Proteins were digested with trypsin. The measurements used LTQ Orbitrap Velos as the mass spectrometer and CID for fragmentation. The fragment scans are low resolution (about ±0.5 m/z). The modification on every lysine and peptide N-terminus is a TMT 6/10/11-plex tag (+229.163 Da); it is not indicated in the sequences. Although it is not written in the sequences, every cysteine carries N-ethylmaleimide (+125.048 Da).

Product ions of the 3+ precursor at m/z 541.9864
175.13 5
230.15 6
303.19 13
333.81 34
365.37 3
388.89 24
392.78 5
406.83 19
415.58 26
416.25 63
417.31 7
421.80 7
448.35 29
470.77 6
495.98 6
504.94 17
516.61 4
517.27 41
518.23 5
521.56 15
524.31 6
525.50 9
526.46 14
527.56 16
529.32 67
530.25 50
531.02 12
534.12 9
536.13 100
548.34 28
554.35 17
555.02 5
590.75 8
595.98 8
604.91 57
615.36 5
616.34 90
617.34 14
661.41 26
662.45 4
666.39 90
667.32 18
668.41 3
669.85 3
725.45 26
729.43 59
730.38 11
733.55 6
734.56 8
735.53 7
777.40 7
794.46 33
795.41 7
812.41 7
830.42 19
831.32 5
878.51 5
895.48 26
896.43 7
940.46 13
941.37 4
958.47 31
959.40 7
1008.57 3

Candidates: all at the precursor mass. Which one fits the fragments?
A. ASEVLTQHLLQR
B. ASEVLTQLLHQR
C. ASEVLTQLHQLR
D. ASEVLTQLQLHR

Choose A, ASEVLTQHLLQR. b and y ions that find a matching peak: 22 for A, 18 for B, 19 for C and 16 for D.

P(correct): 99%
Annotated peaks: 175.13: y1; 303.19: y2; 416.25: y3; 529.32: y4; 666.39: y5; 333.81: y5²⁺; 794.46: y6; 895.48: y7; 448.35: y7²⁺; 1008.57: y8; 504.94: y8²⁺; 554.35: y9²⁺; 517.27: b3; 616.34: b4; 729.43: b5; 830.42: b6; 415.58: b6²⁺; 958.47: b7; 548.34: b8²⁺; 604.91: b9²⁺; 661.41: b10²⁺; 725.45: b11²⁺; 777.40: y6-NH3; 878.51: y7-NH3; 406.83: b6-H2O²⁺; 470.77: b7-H2O²⁺; 536.13: p-H2O³⁺; 417.31: y3 M+1; 518.23: b3 M+1; 617.34: b4 M+1; 667.32: y5 M+1; 730.38: b5 M+1; 795.41: y6 M+1; 831.32: b6 M+1; 896.43: y7 M+1; 959.40: b7 M+1